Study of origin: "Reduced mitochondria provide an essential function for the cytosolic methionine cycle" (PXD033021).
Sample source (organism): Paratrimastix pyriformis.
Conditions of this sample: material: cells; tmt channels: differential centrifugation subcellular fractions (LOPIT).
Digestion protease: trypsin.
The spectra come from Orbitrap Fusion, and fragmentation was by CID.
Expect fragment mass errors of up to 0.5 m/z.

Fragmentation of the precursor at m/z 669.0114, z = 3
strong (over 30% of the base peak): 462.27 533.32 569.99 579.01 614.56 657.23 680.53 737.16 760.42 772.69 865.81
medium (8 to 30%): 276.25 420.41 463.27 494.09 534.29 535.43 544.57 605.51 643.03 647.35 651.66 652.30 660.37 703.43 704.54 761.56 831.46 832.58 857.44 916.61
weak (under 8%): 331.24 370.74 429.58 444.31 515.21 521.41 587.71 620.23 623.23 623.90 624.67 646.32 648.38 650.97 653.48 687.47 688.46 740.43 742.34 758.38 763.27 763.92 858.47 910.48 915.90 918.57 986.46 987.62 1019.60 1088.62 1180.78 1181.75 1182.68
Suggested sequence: [+229.1629]-TGPEGSVETSAGGLAWTR
Confidence: secure
Calculated monoisotopic mass: 2004.0115 Da
Bonds covered: 13 of 17
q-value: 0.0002
Source protein: Uncharacterized protein (PAPYR_867, A0ABQ8UV65)
Species: Paratrimastix pyriformis
Observed mass: 2004.012 Da
Annotated peaks:
276.25,y2
462.27,y3
533.32,y4
646.32,y5
703.43,y6
760.42,y7
831.46,y8
918.57,y9
1019.60,y10
331.24,b1
758.38,b6
857.44,b7
986.46,b8
544.57,b9^2
652.30,b12^2
680.53,b13^2
737.16,b14^2
772.69,b15^2
865.81,b16^2
915.90,b17^2
444.31,y3-H2O
515.21,y4-H2O
742.34,y7-H2O
687.47,y14-H2O^2
740.43,b6-H2O
579.01,b10-H2O^2
614.56,b11-H2O^2
643.03,b12-H2O^2
463.27,y3 M+1
534.29,y4 M+1
704.54,y6 M+1
761.56,y7 M+1
832.58,y8 M+1
858.47,b7 M+1